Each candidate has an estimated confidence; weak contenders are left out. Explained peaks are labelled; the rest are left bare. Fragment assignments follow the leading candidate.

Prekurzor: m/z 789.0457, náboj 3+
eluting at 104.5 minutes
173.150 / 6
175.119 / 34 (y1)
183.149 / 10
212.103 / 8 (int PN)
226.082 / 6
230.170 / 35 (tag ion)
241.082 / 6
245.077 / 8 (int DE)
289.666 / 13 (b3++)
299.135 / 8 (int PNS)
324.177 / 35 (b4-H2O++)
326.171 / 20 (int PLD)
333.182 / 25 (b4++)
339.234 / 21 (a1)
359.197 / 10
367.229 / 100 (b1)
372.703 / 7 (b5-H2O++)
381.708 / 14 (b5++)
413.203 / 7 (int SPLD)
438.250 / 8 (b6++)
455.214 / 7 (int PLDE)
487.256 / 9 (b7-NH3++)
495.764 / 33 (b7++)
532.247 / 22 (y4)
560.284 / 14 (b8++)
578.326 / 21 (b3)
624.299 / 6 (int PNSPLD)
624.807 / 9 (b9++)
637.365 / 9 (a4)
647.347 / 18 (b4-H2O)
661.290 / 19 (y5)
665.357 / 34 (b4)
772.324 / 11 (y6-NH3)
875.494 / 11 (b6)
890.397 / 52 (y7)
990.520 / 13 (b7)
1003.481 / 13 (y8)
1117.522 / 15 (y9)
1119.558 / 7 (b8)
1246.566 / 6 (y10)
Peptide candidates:
* (+229.16)-HPNSPLDEENLTQENQDR | 99%
Modified residues: a TMT 6/10/11-plex tag on the N-terminus
Molecular formula: C94[13C]4H154N29[15N]O38
Monoisotopic mass: 2364.1145 Da
Precursor error: +0.3 ppm
Matched intensity: 95%
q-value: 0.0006
From protein: Alpha-1-antichymotrypsin (SERPINA3, P01011)
Protein's organism: Homo sapiens
Specificity: one end was not made by the enzyme

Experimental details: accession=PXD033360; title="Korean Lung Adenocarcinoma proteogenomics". Origin (species): Homo sapiens. Conditions of this sample: material: lung tissue; clinical group: never-smoker lung adenocarcinoma without EGFR or ALK alteration; extract: tryptic peptides, high-pH reversed-phase fraction, global proteome; fraction: 1. The protease here was trypsin. Setup: Q Exactive, HCD.